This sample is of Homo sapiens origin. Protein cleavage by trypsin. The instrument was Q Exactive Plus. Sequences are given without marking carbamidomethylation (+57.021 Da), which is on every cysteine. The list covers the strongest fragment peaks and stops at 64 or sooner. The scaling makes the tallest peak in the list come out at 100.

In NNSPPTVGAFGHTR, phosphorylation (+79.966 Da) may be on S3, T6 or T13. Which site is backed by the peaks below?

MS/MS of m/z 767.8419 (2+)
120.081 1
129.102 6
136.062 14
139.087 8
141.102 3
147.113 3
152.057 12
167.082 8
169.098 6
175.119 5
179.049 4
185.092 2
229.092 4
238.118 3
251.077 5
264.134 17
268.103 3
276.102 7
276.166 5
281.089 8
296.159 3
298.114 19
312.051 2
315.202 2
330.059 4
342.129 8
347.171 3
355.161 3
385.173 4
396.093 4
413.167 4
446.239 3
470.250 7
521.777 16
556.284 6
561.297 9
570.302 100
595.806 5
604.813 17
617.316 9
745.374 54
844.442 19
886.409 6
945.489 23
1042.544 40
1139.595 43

Compatible with y11^2+ at 570.302, y10 at 1042.544 and y11 at 1139.595: S3. Not compatible: T6. ion(s): y11^2+ at 570.302, y7 at 745.374 and y11 at 1139.595 | fits: S3 | does not fit: T13. NNS(ph)PPTVGAFGHTR, with S3 as the site.

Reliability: confident
Annotated peaks: y11^2+ 570.30, y7 745.37, y11 1139.60, y10 1042.54, y9 945.49, y8 844.44, b3-H3PO4 298.11, y12-H3PO4^2+ 604.81, y10^2+ 521.78, y5 617.32, y11-H2O^2+ 561.30, y4 470.25, y1 175.12, y2 276.17, b3 396.09, b2 229.09, internal-PPT 296.16, F immonium 120.08